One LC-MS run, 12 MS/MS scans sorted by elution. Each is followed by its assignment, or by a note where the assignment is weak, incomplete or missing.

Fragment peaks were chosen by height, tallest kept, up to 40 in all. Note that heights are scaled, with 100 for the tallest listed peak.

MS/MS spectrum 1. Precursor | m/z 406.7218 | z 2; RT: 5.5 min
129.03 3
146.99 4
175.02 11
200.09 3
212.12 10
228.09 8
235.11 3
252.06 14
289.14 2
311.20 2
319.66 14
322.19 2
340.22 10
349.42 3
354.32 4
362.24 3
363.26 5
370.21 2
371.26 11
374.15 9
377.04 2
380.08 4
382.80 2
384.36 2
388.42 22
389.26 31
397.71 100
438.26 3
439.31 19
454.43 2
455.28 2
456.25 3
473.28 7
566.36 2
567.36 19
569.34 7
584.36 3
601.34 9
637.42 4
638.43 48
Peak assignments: y2 +GK[Label:13C(6)15N(2)] (212.12), y3 +Q (340.22), y4 +V (439.31), y5 +Q (567.36), y6 +A (638.43), y6^2 (319.66), y7^2 +S (363.26), b2 +SS (175.02), b4 +AQ (374.15), b5 +V (473.28), b6 +Q (601.34), y3-18 (322.19), b3-18 (228.09), b5-18 (455.28), b5-17 (456.25), b6-17 (584.36), prec-18^2 (397.71)
Best hit: SSAQVQGK[Label:13C(6)15N(2)]
Est. probability: 99%
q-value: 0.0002

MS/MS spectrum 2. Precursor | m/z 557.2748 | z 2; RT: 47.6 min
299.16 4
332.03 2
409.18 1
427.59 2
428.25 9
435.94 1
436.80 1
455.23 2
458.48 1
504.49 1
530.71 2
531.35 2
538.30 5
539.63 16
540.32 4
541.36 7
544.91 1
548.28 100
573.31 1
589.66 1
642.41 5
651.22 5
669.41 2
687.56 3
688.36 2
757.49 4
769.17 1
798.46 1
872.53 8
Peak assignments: y2 +NR[Label:13C(6)15N(4)] (299.16), y3 +E (428.25), y4 +L (541.36), y5 +T (642.41), y6 +D (757.49), y7 +D (872.53), b5 (573.31), b4-17 (455.23), prec-18^2 (548.28)
Best hit: QIDDTLENR[Label:13C(6)15N(4)]
Est. probability: 99%
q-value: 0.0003

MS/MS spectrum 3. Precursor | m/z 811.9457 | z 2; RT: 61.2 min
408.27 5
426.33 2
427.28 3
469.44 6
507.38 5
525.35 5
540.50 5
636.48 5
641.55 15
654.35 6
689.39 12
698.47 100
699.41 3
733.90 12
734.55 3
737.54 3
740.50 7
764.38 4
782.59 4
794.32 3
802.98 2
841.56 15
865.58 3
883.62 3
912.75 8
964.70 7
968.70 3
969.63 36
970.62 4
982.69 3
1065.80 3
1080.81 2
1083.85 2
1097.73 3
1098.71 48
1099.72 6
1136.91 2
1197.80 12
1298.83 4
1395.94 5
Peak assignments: y4 (469.44), y5 +A (540.50), y6 +T (641.55), y7 +V (740.50), y8 +T (841.56), y9 +A (912.75), y10 +G (969.63), y11 +E (1098.71), y12 +V (1197.80), y13 +T (1298.83), y14 +P (1395.94), y14^2 (698.47), y15^2 +A (733.90), b5 (426.33), b6 +V (525.35), b7 +E (654.35), b9 +GA (782.59), b10 +T (883.62), b11 +V (982.69), b12 +T (1083.85), y11-18 (1080.81), y14-18^2 (689.39), b5-18 (408.27), b6-18 (507.38), b7-18 (636.48), b9-18 (764.38), b10-18 (865.58), b11-18 (964.70), b12-18 (1065.80), b13-18 (1136.91), y10+i (970.62), y11+i (1099.72)
Best hit: VGAPTVEGATVTATVNK[Label:13C(6)15N(2)]
Est. probability: 99%
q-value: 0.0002

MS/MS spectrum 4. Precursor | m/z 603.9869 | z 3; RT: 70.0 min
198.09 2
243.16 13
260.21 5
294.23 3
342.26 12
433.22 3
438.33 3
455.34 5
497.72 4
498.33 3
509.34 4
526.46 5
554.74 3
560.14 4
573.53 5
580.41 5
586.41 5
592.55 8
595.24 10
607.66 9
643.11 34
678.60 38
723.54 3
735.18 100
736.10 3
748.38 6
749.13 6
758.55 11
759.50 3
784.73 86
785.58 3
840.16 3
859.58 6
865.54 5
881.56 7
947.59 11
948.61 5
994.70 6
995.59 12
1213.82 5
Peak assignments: y2 +FK (294.23), y6 (758.55), y7 +T (859.58), y11 (1213.82), y11^2 (607.66), y12^2 +A (643.11), y13^2 +A (678.60), y14^2 +L (735.18), y15^2 +V (784.73), b2 +[Carbamidomethyl]-GQ (243.16), b3 +V (342.26), b4 +L (455.34), b5 +A (526.46), b4-17 (438.33), b5-17 (509.34), b6-17 (580.41), y6+i (759.50)
Best hit: [Carbamidomethyl]-GQVLAAPGSITPHTEFK
Est. probability: 55%
Close rivals: another sequence or form (prob. 45%)

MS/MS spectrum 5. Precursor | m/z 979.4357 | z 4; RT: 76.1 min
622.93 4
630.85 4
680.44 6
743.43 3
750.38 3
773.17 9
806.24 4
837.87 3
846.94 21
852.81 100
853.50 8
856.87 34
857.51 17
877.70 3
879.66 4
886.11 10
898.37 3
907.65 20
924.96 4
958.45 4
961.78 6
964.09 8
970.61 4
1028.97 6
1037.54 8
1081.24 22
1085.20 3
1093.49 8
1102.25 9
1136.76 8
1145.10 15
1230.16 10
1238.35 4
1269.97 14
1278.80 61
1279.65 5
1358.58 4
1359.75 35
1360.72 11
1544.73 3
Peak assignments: y13 (1544.73), y13^2 (773.17), y15^2 +PA (856.87), y16^2 +T (907.65), y18^2 +EM (1037.54), y19^2 +S (1081.24), y20^2 +Q (1145.10), y22^2 +GL (1230.16), y23^2 +P (1278.80), y23^3 (852.81), y24^3 +V (886.11), b10^2 (630.85), b11 +V (1359.75), b11^2 (680.44), b19^2 (1102.25), y17-18^2 (964.09), y23-18^3 (846.94), y23-18^2 or y23-17^2 (1269.97), b11+i (1360.72)
Best hit: TTDYEK[Label:13C(6)15N(2)]QEQEVPGLQSEMTPAPDC[Carbamidomethyl]GETSYQGHQR[Label:13C(6)15N(4)]
Est. probability: 90%
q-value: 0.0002

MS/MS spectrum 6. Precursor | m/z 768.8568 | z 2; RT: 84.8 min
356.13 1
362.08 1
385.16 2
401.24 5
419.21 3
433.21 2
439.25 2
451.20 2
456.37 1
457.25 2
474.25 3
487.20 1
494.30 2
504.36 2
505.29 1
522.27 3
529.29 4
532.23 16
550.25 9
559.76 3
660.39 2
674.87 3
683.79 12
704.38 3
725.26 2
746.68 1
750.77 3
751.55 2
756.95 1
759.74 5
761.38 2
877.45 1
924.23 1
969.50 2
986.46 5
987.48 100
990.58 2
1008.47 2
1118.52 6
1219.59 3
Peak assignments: y4 (529.29), y8 (987.48), y8^2 (494.30), y9 +M (1118.52), y9^2 (559.76), y10 +T (1219.59), y11^2 +F (683.79), b4 (419.21), b5 +M (550.25), b8 +PET (877.45), b9 +M (1008.47), y8-18 (969.50), y11-18^2 (674.87), b4-18 (401.24), b5-18 (532.23), b9-18 (990.58), a5 (522.27)
Best hit: AVFTMPETMSQER[Label:13C(6)15N(4)]
Est. probability: 99%
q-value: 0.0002

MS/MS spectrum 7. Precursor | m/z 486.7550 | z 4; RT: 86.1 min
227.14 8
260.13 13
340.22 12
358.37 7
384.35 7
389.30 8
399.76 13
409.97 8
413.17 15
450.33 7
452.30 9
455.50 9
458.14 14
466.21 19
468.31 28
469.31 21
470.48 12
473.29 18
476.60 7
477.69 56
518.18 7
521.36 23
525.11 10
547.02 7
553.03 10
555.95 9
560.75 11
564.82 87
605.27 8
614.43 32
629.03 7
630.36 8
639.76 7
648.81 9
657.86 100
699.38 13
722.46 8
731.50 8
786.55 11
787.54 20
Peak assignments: y8^2 (521.36), y9^2 +S (564.82), y10^2 +V (614.43), y11^2 +S (657.86), y12^2 +F (731.50), b4 (384.35), b6 +VF (630.36), b9^2 +SVS (452.30), b11^2 +TD (560.75), y9-18^2 (555.95), b5-17 (466.21), b8-18^2 (399.76)
Best hit: LGVNVFSVSTDTH[Carbamidomethyl]FVHK
Est. probability: 35%
Close rivals: LGVNVFSVSTDTHFVH[Carbamidomethyl]K (prob. 35%); another sequence or form (prob. 30%)
The fragments leave the site open.

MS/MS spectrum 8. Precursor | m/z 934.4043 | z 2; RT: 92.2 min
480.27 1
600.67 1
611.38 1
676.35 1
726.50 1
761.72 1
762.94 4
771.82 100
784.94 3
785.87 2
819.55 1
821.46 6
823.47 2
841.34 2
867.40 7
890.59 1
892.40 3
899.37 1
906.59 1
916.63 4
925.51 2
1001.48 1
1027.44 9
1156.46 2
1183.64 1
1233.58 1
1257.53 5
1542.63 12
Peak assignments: y7 (867.40), y8 +C[Carbamidomethyl] (1027.44), y9 +E (1156.46), y10 +T (1257.53), y13 +PGM (1542.63), y13^2 (771.82), y14^2 +V (821.46), b5 (480.27), b6 +M (611.38), b9 +TEC[Carbamidomethyl] (1001.48), y13-18^2 (762.94), b8-18 (823.47)
Best hit: [Delta:H(2)C(2)]-ISVPGMTEC[Carbamidomethyl]PNC[Carbamidomethyl]GEYK
Est. probability: 40%
Close rivals: another sequence or form (prob. 60%)

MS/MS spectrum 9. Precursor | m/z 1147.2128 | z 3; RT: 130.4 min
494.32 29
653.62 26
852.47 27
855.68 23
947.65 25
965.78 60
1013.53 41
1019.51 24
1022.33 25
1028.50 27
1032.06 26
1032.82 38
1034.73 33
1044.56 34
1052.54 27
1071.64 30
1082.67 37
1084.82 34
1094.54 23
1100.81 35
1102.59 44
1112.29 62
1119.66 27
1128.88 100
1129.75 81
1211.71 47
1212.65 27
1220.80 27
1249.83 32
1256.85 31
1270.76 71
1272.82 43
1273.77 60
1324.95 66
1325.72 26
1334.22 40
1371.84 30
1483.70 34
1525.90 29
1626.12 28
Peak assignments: y19^2 (1034.73), y20^2 +T (1084.82), y23^2 +DGV (1220.80), y25^2 +NI (1334.22), y28^2 +ALN (1483.70), b13 (1270.76), b14 +T (1371.84), b25^2 (1249.83), y9-18 (1022.33)
Best hit: SAVESALNNIDGVTSADVNLENGQVSVQYDDSK as its M+1 isotope
Est. probability: 30%
Close rivals: another sequence or form (prob. 70%)

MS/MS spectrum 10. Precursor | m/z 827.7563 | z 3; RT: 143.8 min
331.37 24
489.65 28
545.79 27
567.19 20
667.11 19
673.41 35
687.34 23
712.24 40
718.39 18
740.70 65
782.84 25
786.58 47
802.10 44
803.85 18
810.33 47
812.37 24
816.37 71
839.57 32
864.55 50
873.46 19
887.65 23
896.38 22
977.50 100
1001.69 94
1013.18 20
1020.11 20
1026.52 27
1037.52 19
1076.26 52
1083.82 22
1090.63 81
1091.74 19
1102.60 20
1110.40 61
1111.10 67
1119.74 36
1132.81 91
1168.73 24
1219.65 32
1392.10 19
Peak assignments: y3 +LAK (331.37), y6 +QDV (673.41), y7 +L (786.58), y8 +T (887.65), y9 +N (1001.69), y15^2 (873.46), y19^2 (1119.74), b7 (864.55), b8 +L (977.50), b9 +I (1090.63), b10 +E (1219.65), b12^2 +NF (740.70), b17^2 (1026.52), b18^2 +V (1076.26), b19^2 +L (1132.81), b6-18 (718.39), b14-18^2 (839.57), b9+i (1091.74)
Best hit: [Carbamidomethyl]-VSFTDEQLIENFNTLQDVLAK
Est. probability: 60%
Close rivals: another sequence or form (prob. 40%)

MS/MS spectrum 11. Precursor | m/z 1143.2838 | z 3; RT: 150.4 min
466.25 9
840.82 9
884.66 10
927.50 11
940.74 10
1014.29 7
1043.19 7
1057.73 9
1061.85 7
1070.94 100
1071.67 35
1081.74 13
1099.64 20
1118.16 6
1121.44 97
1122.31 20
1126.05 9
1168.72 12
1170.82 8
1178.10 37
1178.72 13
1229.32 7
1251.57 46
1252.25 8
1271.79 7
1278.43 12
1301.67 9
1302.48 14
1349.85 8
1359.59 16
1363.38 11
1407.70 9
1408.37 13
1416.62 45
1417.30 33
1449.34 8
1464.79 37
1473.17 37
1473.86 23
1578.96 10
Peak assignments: y11 (1168.72), y15 (1578.96), y16^2 +T (840.82), y18^2 +LS (940.74), y20^2 +PY (1070.94), y21^2 +T (1121.44), y22^2 +L (1178.10), y23^2 +F (1251.57), y24^2 +T (1301.67), y26^2 +DN (1416.62), y27^2 +I (1473.17), b9 (927.50), b24^2 (1252.25), y20-18^2 (1061.85), b5-18 (466.25), b11-17 (1170.82), b12-17 (1271.79)
Best hit: GLLSIIDNTFLTPYLSTPLAEGADIVLH[Carbamidomethyl]SATK
Est. probability: 30%
Close rivals: another sequence or form (prob. 70%)

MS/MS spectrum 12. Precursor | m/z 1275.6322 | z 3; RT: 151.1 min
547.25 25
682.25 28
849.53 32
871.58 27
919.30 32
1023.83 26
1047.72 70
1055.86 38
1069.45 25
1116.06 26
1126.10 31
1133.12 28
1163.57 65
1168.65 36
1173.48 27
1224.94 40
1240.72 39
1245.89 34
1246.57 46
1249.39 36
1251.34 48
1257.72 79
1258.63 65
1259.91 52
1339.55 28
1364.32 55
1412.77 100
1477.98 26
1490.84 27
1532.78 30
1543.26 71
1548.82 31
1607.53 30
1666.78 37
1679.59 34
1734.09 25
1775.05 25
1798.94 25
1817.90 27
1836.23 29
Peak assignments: y7 (871.58), y10 +PTV (1168.65), y12 +PF (1412.77), y28^2 (1543.26), y29^2 +Q (1607.53), b16 (1666.78), b18^2 +VA (919.30), b21^2 +TAT (1055.86), b29^2 (1477.98), y16-18 (1798.94), b25-18^2 (1246.57)
Best hit: AIADAGIQPEDIDMIIVATATGDMPFPTVANMLQER[Label:13C(6)15N(4)]
Est. probability: 60%
Close rivals: another sequence or form (prob. 40%)

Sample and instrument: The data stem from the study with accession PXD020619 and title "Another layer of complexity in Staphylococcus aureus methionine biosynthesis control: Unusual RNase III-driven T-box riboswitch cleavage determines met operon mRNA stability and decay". The biological source of the sample is Staphylococcus aureus subsp. aureus str. Newman. Digestion: trypsin. The experiment used CID for fragmentation. Expect fragment mass errors of up to 0.5 m/z.